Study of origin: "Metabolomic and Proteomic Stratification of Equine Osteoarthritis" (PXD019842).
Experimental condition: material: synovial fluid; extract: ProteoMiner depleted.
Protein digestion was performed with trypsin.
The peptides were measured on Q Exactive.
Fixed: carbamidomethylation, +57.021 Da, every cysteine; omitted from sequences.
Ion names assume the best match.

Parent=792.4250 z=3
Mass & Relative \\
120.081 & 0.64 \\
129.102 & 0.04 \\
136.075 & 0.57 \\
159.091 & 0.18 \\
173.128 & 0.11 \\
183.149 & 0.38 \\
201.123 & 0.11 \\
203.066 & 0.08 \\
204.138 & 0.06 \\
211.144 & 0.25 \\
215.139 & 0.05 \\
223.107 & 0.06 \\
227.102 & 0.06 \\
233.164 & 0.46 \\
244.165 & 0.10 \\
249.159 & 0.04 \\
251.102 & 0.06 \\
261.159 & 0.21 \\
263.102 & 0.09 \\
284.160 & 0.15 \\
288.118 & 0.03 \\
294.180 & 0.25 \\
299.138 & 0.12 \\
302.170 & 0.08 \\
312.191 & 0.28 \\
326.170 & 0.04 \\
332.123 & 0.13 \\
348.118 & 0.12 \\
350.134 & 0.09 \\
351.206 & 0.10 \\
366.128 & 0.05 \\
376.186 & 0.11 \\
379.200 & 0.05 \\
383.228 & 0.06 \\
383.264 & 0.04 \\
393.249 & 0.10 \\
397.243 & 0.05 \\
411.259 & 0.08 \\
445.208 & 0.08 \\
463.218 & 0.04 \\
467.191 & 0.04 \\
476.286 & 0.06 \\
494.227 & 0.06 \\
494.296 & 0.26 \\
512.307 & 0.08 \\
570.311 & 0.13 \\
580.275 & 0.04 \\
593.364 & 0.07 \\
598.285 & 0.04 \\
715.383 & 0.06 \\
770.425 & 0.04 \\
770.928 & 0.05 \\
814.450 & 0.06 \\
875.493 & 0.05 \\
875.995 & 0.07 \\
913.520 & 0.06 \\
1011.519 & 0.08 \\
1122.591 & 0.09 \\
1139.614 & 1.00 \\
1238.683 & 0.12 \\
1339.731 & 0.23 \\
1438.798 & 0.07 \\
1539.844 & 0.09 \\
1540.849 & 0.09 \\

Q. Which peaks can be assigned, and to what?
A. 244.165 [y2], 715.383 [y6], 814.450 [y7], 913.520 [y8], 1139.614 [y10], 570.311 [y10^2+], 1238.683 [y11], 1339.731 [y12], 1438.798 [y13], 1539.844 [y14], 770.425 [y14^2+], 875.493 [y16^2+], 261.159 [b2], 376.186 [b3], 463.218 [b4], 129.102 [y1-H2O], 1122.591 [y10-NH3], 445.208 [b4-H2O], 233.164 [a2], 173.128 [internal TV-CO], 183.149 [internal PI-CO], 201.123 [internal TV], 203.066 [internal DS], 211.144 [internal PI], 215.139 [internal IT], 223.107 [internal SY-CO], 227.102 [internal PE], 251.102 [internal SY], 263.102 [internal FD], 284.160 [internal TVT-H2O], 294.180 [internal PIT-H2O], 302.170 [internal TVT], 312.191 [internal PIT], 326.170 [internal VPE], 332.123 [internal FDS-H2O], 348.118 [internal DSY-H2O], 350.134 [internal FDS], 366.128 [internal DSY], 397.243 [internal VTVP], 411.259 [internal PITV], 512.307 [internal PITVT], 120.081 [immonium F], 136.075 [immonium Y], 770.928 [y14^2+ 13C], 875.995 [y16^2+ 13C], 1540.849 [y14 13C]

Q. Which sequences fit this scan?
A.
1) LFDSYPITVTVPEVVSRNNPK: high

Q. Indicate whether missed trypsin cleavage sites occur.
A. missed=1; after R17.